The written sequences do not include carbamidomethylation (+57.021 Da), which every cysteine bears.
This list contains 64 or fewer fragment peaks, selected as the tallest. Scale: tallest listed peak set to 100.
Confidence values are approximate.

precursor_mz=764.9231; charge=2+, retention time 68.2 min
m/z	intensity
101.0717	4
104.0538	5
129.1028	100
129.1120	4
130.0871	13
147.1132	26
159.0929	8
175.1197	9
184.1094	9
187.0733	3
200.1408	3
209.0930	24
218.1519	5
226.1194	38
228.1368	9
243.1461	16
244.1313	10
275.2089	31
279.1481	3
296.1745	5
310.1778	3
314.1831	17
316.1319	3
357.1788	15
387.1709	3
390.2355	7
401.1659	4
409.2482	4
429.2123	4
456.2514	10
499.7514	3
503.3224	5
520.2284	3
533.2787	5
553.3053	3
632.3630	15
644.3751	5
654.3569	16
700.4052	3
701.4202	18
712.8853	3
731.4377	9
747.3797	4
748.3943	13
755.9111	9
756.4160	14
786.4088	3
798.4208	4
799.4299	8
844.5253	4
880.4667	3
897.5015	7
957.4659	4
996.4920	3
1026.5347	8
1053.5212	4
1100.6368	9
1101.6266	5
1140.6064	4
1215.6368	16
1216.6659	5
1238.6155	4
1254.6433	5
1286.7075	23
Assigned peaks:
- y1+ +K, 147.1132
- y2+ +K, 275.2089
- y3+ +D, 390.2355
- y4+ +I, 503.3224
- y5+ +E, 632.3630
- y6+ +V, 731.4377
- y7+ +L, 844.5253
- y9+ +QQ, 1100.6368
- y11+ +AD, 1286.7075
- b2+ +NK, 243.1461
- b3+ +A, 314.1831
- b4+ +D, 429.2123
- b7+ +QQL, 798.4208
- b8+ +V, 897.5015
- b9+ +E, 1026.5347
- b11+ +ID, 1254.6433
- y1-H2O+, 129.1028
- y1-NH3+, 130.0871
- b2-NH3+, 226.1194
- b3-H2O+, 296.1745
- b8-NH3+, 880.4667
- prec-H2O++, 755.9111
- prec-NH3++, 756.4160
- AD internal, 187.0733
- KA internal, 200.1408
- DK internal, 244.1313
- Q immonium, 101.0717
Sequences that fit: {"NKADQQLVEIDKK": 0.99}
Cleavages seen: 10 of 12
Taxon: Homo sapiens
Order taken from the database: N1-K2

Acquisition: The origin of the sample is Homo sapiens. Sample conditions: material: cell line; strain: PEO1. Digestion: trypsin. The peptide ions were fragmented by HCD.